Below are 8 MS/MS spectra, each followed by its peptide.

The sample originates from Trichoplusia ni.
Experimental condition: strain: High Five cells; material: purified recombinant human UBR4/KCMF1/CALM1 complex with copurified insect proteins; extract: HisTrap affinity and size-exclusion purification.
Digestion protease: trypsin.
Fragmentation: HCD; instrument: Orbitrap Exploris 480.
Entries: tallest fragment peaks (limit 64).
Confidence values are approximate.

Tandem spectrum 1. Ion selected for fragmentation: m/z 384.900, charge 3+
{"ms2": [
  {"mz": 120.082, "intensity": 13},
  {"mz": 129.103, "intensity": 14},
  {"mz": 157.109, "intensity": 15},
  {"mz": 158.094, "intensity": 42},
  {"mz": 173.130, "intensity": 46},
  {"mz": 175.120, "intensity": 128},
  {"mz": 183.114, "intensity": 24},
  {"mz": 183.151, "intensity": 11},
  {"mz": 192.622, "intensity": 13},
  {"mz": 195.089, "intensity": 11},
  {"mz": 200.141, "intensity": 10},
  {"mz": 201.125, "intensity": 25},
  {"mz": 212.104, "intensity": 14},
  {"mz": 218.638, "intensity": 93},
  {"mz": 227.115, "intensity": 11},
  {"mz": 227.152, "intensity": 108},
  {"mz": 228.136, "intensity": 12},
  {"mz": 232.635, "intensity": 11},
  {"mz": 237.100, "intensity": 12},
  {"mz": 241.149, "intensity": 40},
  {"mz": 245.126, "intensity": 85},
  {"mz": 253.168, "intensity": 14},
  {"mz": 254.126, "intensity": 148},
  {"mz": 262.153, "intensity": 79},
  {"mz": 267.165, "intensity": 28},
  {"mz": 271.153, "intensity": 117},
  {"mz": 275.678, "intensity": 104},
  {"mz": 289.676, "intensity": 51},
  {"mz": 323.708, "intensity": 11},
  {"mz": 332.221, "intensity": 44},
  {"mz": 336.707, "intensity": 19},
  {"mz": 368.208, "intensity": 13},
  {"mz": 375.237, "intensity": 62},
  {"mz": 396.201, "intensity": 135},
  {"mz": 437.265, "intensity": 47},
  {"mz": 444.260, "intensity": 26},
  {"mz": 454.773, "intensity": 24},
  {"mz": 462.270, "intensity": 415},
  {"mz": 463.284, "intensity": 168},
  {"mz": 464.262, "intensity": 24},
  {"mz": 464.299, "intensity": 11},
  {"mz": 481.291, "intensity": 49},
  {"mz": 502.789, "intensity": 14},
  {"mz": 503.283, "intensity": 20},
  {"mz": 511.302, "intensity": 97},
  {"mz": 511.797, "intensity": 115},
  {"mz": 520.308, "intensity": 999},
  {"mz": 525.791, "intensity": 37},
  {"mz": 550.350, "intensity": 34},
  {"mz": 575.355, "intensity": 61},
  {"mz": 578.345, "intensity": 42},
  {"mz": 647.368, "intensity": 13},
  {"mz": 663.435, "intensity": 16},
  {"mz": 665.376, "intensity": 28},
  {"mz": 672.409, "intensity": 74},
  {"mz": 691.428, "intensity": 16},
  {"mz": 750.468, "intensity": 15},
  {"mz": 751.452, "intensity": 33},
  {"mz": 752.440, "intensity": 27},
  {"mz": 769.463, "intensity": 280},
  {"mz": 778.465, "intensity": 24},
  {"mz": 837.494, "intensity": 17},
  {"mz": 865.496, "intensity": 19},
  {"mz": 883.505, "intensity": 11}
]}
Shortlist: {"INRPPLSLSR": 0.99}
Modifications: none
Bonds covered: 9 of 9
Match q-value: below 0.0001
Species: Trichoplusia ni
Precursor neutral mass: 1151.678 Da
Residues whose order the peaks leave open: none
Ions assigned:
y1 175.12
y2 262.15
y3 375.24
y4 462.27
y5 575.36
y6 672.41
y6++ 336.71
y7 769.46
y8++ 463.28
y9++ 520.31
b2 228.14
b3++ 192.62
b4 481.29
b4++ 241.15
b5 578.35
b5++ 289.68
b6 691.43
b7 778.47
y1-H2O 157.11
y1-NH3 158.09
y2-NH3 245.13
y4-H2O 444.26
y7-H2O 751.45
y7-NH3 752.44
y8-NH3++ 454.77
y9-H2O++ 511.30
y9-NH3++ 511.80
b4-NH3 464.26
b4-NH3++ 232.64
a2 200.14
a5 550.35
a6 663.44
a7 750.47
internal LS-CO 173.13
internal LS-H2O 183.11
internal LS 201.13
internal NR 271.15
internal NRP 368.21
internal RPPL 464.30

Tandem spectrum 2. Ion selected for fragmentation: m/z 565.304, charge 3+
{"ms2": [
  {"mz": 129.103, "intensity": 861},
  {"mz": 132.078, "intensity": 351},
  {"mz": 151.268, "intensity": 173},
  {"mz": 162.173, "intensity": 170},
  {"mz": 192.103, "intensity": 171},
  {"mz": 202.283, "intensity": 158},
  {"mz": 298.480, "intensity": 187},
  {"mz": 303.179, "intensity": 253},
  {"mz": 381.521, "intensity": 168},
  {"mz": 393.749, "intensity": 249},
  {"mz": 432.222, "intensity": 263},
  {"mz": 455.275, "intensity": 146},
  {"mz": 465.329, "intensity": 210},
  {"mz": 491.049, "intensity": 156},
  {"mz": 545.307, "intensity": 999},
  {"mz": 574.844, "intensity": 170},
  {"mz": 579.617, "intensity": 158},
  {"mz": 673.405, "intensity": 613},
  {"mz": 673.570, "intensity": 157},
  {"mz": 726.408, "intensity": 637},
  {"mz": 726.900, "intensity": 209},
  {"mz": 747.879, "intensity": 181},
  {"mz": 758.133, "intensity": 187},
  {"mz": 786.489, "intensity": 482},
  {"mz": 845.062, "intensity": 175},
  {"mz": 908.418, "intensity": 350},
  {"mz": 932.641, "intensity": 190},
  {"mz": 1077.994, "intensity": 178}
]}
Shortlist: {"NQHENTALLKIEGAR": 0.90}
Modifications: none
Bonds covered: 6 of 14
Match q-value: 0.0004
Species: Trichoplusia ni
Precursor neutral mass: 1692.890 Da
Residues whose order the peaks leave open: N1-Q2, H3-L8, G13-R15
Ions assigned:
y3 303.18
y4 432.22
y5 545.31
y6 673.41
y7 786.49
y7++ 393.75
y13++ 726.41
b8 908.42

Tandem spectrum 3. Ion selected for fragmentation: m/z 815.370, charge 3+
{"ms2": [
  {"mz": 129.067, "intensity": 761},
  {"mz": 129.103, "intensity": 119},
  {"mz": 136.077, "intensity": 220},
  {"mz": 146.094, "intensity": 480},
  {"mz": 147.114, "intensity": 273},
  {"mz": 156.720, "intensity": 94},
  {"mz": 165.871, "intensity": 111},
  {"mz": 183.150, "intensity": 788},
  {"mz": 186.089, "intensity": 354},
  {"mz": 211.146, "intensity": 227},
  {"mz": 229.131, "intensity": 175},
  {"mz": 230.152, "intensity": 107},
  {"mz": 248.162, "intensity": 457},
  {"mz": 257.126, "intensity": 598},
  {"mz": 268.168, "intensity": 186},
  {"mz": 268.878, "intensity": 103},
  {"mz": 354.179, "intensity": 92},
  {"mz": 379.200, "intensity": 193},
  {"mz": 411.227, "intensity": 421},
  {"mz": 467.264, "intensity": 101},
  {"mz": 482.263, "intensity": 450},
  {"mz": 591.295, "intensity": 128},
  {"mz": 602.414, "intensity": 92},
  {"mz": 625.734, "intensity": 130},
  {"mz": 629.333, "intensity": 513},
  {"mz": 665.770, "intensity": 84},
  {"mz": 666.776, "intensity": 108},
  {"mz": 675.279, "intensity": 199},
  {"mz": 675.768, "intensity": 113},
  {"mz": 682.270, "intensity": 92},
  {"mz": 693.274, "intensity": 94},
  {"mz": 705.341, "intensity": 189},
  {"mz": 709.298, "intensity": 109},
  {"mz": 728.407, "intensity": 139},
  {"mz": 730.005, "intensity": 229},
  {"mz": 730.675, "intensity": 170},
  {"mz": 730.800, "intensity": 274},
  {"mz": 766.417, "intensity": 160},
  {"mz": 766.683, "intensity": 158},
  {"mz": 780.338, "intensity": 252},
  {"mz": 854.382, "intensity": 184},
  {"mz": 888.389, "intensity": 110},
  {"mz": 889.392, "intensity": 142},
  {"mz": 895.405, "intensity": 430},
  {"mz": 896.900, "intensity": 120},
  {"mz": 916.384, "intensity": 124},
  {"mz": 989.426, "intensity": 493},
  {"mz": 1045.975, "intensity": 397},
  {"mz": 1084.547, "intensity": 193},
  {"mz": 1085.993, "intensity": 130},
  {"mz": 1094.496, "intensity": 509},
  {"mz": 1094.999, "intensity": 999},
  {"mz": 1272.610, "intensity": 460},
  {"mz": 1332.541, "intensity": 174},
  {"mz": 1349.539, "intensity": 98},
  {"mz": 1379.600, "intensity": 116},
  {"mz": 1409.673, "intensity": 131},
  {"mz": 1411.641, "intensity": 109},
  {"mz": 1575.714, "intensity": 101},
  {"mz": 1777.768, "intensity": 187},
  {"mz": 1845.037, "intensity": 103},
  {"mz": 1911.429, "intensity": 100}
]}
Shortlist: {"AGQPLGMGYC[Carbamidomethyl]HGMGGNQVFAYTK": 0.99}
Modifications: carbamidomethylation on C10
Bonds covered: 15 of 22
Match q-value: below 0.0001
Species: Trichoplusia ni
Precursor neutral mass: 2443.088 Da
Residues whose order the peaks leave open: A1-G2, G6-M7, G8-C10, G12-M13, G15-Q17
Ions assigned:
y1 147.11
y2 248.16
y3 411.23
y4 482.26
y5 629.33
y6 728.41
y10 1084.55
y12 1272.61
y13 1409.67
y13++ 705.34
y16++ 895.41
y18++ 989.43
y19++ 1045.98
y20++ 1094.50
y20+++ 730.01
b2 129.07
b3 257.13
b4 354.18
b5 467.26
b14++ 709.30
y1-H2O 129.10
y2-H2O 230.15
y20-NH3++ 1085.99
a3 229.13
internal PL-CO 183.15
internal GQ 186.09
internal PL 211.15
internal PLG 268.17
Y immonium 136.08
y20++ iso1 1095.00

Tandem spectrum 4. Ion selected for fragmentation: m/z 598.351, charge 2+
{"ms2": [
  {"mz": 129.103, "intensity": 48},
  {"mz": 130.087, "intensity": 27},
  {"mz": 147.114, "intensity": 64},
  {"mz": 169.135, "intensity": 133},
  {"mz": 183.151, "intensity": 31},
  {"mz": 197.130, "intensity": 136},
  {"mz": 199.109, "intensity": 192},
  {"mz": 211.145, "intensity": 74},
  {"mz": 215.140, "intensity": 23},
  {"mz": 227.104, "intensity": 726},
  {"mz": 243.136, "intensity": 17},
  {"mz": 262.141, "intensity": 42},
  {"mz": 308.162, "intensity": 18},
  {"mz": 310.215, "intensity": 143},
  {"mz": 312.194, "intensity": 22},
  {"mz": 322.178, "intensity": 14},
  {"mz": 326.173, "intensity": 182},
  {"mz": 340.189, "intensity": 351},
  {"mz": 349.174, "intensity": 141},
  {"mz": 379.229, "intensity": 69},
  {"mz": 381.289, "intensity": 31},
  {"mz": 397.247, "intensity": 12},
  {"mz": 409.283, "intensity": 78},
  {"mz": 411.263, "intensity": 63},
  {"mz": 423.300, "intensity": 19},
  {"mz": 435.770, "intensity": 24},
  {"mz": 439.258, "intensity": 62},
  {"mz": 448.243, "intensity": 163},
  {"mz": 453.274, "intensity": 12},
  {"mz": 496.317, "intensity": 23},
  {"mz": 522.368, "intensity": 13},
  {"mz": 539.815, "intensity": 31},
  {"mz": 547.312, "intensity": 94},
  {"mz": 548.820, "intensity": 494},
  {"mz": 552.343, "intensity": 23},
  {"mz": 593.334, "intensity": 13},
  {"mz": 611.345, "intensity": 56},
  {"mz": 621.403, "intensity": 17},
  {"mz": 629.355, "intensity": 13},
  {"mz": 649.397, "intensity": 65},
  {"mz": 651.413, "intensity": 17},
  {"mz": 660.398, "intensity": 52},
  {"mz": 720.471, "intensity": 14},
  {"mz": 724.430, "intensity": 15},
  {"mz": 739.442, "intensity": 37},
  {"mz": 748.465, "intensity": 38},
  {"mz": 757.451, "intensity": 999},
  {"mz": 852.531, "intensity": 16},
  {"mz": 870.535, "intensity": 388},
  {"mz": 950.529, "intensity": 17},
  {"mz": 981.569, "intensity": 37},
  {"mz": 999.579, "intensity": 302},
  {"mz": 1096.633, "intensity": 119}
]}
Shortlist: {"VPELPLVVSDK": 0.99}
Modifications: none
Bonds covered: 10 of 10
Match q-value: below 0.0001
Species: Trichoplusia ni
Precursor neutral mass: 1194.687 Da
Residues whose order the peaks leave open: none
Ions assigned:
y1 147.11
y2 262.14
y3 349.17
y4 448.24
y5 547.31
y6 660.40
y7 757.45
y7++ 379.23
y8 870.54
y8++ 435.77
y9 999.58
y10 1096.63
y10++ 548.82
b2 197.13
b3 326.17
b4 439.26
b6 649.40
b7 748.47
y1-H2O 129.10
y1-NH3 130.09
y7-H2O 739.44
y8-H2O 852.53
y9-H2O 981.57
y10-H2O++ 539.82
b3-H2O 308.16
a2 169.14
a4 411.26
a6 621.40
a7 720.47
internal LP-CO 183.15
internal PE-CO 199.11
internal LP 211.15
internal EL-CO 215.14
internal PE 227.10
internal EL 243.14
internal PLV 310.22
internal PEL-H2O 322.18
internal PEL 340.19
internal PLVV 409.28
internal LPLV 423.30
internal ELPL 453.27
internal PLVVS 496.32
internal PLVVSD 611.35

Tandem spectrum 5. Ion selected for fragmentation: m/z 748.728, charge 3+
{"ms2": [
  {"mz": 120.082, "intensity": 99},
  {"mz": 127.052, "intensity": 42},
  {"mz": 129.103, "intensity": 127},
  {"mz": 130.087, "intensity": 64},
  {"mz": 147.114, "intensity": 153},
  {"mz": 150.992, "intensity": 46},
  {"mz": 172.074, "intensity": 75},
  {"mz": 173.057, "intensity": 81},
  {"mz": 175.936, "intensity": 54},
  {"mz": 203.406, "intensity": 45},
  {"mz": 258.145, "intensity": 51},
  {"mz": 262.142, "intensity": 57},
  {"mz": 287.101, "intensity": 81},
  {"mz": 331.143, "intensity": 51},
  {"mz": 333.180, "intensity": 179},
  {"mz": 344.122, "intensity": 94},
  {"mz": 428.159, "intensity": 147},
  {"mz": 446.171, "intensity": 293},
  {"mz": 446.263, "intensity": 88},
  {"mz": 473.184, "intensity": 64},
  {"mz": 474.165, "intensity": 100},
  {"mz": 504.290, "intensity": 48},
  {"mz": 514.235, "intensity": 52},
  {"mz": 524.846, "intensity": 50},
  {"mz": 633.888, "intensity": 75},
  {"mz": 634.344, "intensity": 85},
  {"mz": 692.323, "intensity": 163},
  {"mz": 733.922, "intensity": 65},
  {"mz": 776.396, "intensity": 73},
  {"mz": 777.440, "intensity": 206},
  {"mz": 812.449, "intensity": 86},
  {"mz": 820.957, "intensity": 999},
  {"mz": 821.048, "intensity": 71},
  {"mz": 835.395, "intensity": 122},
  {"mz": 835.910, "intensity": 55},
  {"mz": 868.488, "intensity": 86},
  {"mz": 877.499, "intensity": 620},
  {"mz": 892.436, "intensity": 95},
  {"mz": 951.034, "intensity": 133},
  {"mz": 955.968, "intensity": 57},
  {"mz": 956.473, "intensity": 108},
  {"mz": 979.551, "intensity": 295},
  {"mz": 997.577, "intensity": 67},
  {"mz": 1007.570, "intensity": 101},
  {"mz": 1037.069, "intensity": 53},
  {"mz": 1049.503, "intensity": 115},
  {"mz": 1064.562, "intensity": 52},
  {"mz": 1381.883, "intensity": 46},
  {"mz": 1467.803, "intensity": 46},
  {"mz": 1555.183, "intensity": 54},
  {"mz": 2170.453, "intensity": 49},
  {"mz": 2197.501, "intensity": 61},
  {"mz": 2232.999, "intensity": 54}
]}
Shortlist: {"DGNGFISSAELRHLLSTLGEK": 0.99}
Modifications: none
Bonds covered: 13 of 20
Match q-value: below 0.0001
Species: Trichoplusia ni
Precursor neutral mass: 2243.162 Da
Residues whose order the peaks leave open: D1-G2, A9-E10, L11-R12, H13-L15, S16-T17, G19-E20
Ions assigned:
y1 147.11
y3 333.18
y4 446.26
y6 634.34
y9 997.58
y11++ 633.89
y13++ 733.92
y14++ 777.44
y15++ 820.96
y16++ 877.50
y17++ 951.03
y18++ 979.55
b2 173.06
b3 287.10
b4 344.12
y1-H2O 129.10
y1-NH3 130.09
y2-H2O 258.15
y15-NH3++ 812.45
y16-H2O++ 868.49
b5-H2O 473.18
b5-NH3 474.17
internal GN 172.07
F immonium 120.08

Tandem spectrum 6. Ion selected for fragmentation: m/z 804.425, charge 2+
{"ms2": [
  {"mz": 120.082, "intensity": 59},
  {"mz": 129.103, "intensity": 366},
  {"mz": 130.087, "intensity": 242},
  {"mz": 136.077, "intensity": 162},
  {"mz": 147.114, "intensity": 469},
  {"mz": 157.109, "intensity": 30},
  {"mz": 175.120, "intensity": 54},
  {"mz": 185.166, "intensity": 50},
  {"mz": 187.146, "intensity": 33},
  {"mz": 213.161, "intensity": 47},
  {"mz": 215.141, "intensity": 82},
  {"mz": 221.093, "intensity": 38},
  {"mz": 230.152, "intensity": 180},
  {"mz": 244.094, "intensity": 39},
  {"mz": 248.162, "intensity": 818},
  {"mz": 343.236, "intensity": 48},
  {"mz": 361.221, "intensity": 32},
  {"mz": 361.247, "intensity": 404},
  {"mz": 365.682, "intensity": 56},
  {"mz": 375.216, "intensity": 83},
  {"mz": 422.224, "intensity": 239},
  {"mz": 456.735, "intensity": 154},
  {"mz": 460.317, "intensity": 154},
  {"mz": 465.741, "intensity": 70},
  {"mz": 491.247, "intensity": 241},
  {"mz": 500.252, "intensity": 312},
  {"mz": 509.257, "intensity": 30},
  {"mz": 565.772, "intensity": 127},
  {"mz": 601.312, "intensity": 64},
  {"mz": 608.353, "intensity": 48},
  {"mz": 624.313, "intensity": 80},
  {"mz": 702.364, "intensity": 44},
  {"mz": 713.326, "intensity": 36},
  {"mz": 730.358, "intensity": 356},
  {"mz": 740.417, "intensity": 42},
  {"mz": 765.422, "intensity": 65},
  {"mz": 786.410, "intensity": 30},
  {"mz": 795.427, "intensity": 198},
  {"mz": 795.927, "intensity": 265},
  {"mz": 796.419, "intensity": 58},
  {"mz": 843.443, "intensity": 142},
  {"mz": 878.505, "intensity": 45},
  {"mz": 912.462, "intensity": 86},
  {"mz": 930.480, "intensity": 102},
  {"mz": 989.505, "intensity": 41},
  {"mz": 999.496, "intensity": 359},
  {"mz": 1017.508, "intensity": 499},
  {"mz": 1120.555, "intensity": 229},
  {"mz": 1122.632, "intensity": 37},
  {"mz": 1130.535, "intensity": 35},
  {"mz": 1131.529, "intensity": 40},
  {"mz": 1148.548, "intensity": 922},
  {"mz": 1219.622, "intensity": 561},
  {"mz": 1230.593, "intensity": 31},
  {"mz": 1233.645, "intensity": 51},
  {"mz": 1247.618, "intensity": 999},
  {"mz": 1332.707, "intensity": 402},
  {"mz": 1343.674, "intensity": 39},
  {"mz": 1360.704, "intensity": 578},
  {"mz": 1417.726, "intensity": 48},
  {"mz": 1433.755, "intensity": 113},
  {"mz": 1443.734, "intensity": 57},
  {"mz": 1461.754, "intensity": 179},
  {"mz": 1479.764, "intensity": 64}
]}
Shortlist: {"RFAPEEISSMVLTK": 0.99}
Modifications: none
Bonds covered: 10 of 13
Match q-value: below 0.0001
Precursor neutral mass: 1606.835 Da
Residues whose order the peaks leave open: R1-A3, P4-E5
Ions assigned:
y1 147.11
y2 248.16
y3 361.25
y4 460.32
y7 765.42
y8 878.51
y11 1233.65
b3 375.22
b5 601.31
b6 730.36
b7 843.44
b7++ 422.22
b8 930.48
b8++ 465.74
b9 1017.51
b9++ 509.26
b10 1148.55
b11 1247.62
b11++ 624.31
b12 1360.70
b13 1461.75
y1-H2O 129.10
y1-NH3 130.09
y2-H2O 230.15
y3-H2O 343.24
y13-H2O 1433.76
b6-NH3 713.33
b8-H2O 912.46
b8-H2O++ 456.74
b9-H2O 999.50
b9-H2O++ 500.25
b10-H2O 1130.54
b10-NH3 1131.53
b10-H2O++ 565.77
b11-NH3 1230.59
b12-NH3 1343.67
b13-H2O 1443.73
a6 702.36
a9 989.51
a10 1120.56
a11 1219.62
a12 1332.71
prec-H2O++ 795.43
internal VL-CO 185.17
internal LT-CO 187.15
internal VL 213.16
internal LT 215.14
F immonium 120.08
prec-H2O++ iso1 795.93

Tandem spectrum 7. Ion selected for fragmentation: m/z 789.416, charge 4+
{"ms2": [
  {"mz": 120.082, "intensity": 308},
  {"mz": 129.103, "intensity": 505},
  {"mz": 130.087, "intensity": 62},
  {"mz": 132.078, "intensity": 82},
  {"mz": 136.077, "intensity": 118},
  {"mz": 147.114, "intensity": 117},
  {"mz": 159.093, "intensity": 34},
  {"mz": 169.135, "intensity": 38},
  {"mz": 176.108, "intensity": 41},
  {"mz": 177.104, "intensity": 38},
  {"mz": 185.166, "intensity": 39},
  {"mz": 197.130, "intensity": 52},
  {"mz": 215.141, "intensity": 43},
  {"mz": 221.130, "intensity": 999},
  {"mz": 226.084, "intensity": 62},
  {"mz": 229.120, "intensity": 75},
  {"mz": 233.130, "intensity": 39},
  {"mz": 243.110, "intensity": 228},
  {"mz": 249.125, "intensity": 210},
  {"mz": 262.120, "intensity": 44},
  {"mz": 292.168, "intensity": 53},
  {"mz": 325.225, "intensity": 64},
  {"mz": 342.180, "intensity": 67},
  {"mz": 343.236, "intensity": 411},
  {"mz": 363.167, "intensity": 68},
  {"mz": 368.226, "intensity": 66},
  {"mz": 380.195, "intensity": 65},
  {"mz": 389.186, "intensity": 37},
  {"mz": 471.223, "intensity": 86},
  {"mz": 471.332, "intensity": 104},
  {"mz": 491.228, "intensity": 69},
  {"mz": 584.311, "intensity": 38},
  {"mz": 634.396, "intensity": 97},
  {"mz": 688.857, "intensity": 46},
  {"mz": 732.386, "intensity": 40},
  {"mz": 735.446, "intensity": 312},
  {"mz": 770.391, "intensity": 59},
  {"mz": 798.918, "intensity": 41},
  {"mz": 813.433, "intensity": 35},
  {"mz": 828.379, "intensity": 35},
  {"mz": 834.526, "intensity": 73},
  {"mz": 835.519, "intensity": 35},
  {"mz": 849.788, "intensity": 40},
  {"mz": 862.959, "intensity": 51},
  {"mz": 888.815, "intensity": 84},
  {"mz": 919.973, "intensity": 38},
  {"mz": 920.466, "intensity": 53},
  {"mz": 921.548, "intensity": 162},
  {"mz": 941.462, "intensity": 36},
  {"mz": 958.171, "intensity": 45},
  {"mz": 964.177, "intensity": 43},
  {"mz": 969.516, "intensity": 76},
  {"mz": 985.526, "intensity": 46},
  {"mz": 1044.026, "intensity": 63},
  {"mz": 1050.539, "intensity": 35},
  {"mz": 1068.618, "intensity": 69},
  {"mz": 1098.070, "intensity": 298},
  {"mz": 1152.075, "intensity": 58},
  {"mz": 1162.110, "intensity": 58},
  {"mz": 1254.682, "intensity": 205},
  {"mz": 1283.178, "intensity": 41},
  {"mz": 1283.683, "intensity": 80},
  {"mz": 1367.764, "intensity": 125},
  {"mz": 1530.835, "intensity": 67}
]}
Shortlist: {"TFNQVEIKPEMIGHYLGEFSVTYKPVK": 0.99}
Modifications: none
Bonds covered: 17 of 26
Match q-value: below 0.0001
Species: Trichoplusia ni
Precursor neutral mass: 3153.635 Da
Residues whose order the peaks leave open: T1-F2, E6-I7, P9-I12, G13-H14, G17-E18, S20-V21, P25-V26
Ions assigned:
y1 147.11
y3 343.24
y4 471.33
y5 634.40
y6 735.45
y6++ 368.23
y8 921.55
y9 1068.62
y11 1254.68
y12 1367.76
y13 1530.84
y15++ 862.96
y19++ 1098.07
y19+++ 732.39
y20++ 1162.11
y22++ 1283.18
y23+++ 888.82
y25+++ 969.52
b2 249.13
b3 363.17
b4 491.23
b18++ 1044.03
y1-H2O 129.10
y1-NH3 130.09
y3-H2O 325.23
b20-H2O++ 1152.08
a2 221.13
internal PV-CO 169.14
internal PV 197.13
internal VE 229.12
internal NQ 243.11
internal FN 262.12
internal YK 292.17
internal NQV 342.18
internal NQVE 471.22
F immonium 120.08
Y immonium 136.08
y22++ iso1 1283.68

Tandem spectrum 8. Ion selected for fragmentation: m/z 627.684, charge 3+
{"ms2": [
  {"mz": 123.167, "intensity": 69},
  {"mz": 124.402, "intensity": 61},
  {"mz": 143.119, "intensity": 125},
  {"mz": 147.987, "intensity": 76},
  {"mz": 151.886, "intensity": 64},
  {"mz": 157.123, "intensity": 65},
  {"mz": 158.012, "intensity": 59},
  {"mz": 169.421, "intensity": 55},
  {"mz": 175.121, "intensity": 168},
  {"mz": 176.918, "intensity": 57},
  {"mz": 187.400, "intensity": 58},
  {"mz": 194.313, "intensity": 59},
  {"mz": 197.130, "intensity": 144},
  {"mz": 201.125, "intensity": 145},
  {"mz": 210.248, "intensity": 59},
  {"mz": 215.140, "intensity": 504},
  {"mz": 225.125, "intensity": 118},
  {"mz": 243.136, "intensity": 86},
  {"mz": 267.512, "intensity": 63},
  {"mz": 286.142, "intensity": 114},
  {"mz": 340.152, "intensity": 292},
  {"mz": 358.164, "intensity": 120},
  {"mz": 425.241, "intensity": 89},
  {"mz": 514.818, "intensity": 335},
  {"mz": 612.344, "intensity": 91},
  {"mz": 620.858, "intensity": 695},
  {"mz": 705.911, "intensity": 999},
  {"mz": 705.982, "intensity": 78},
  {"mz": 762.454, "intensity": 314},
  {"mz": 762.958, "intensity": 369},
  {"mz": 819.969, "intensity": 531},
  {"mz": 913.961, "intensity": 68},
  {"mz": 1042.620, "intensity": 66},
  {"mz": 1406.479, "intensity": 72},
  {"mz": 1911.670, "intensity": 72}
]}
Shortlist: {"EIDIGIPDATGRLEILR": 0.90}
Modifications: none
Bonds covered: 6 of 16
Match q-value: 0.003
Species: Trichoplusia ni
Precursor neutral mass: 1880.030 Da
Residues whose order the peaks leave open: E1-I2, G5-I6, P7-D8, A9-L16
Ions assigned:
y1 175.12
y9++ 514.82
y11++ 620.86
y13++ 705.91
y14++ 762.45
y15++ 819.97
b2 243.14
b3 358.16
y11-NH3++ 612.34
b2-H2O 225.13
b3-H2O 340.15
a2 215.14
internal DIG 286.14
y14++ iso1 762.96